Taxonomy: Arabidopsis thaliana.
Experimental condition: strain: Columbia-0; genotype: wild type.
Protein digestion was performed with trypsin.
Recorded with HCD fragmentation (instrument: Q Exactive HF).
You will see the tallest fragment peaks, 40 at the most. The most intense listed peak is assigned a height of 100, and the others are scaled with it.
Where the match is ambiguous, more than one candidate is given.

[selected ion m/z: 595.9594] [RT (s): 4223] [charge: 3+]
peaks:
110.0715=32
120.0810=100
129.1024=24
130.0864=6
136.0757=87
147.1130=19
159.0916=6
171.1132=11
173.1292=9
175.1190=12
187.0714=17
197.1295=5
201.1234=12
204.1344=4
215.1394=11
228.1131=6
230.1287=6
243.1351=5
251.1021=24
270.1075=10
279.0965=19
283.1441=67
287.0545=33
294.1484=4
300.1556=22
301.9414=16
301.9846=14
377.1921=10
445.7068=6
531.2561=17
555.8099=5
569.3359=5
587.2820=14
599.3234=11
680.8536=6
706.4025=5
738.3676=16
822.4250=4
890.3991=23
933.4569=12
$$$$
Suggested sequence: FYDYSSGFLHHATIK
Estimated confidence: confident
Alternative assignments: nothing close
Formula: C85H116N20O23
Precursor error: +2.3 ppm
Explained intensity: 62%
Bond coverage: 7 of 14
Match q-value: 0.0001
Neutral mass: 1784.856 Da
Annotation:
mz,ion
110.0715,imm. H
120.0810,imm. F
129.1024,y1-H2O
130.0864,y1-NH3
136.0757,imm. Y
147.1130,y1
197.1295,internal TI-H2O
215.1394,internal TI
251.1021,internal YS
279.0965,internal YD
283.1441,a2
555.8099,y10++
569.3359,y5
599.3234,y11++
680.8536,y12++
706.4025,y6
738.3676,y13++